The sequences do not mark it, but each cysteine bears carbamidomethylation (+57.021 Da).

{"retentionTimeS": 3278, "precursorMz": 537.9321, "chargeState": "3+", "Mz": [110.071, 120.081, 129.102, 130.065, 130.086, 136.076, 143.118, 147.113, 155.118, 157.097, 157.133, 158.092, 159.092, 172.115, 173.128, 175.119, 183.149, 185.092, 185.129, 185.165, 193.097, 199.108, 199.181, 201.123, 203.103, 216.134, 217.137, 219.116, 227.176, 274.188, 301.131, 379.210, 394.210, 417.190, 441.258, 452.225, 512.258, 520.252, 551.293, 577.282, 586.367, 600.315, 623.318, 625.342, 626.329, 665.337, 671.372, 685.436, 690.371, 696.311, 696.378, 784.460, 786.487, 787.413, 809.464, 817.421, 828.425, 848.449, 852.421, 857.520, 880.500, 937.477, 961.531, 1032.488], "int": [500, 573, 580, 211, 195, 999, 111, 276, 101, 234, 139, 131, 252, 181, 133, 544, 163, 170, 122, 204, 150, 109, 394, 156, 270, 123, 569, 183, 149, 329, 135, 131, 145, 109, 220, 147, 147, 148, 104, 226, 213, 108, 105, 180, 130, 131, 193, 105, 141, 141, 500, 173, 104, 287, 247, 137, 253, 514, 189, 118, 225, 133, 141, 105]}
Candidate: MLGGDEEAIALEHAR
Confidence in the match: strong
Could also be: none found
Calculated monoisotopic mass: 1610.7723 Da
Precursor error: +1.4 ppm
Intensity explained: 21%
Neutral mass: 1610.774 Da
Residues whose order the peaks leave open: M1-E7, E12-A14
Explained peaks: y1 175.119; y4 512.258; y5 625.342; y6 696.378; y7 809.464; y8 880.500; y1-NH3 158.092; a2 217.137; H immonium 110.071

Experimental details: Proteolysis: trypsin. Spectra were recorded on Orbitrap Exploris 480 using HCD fragmentation.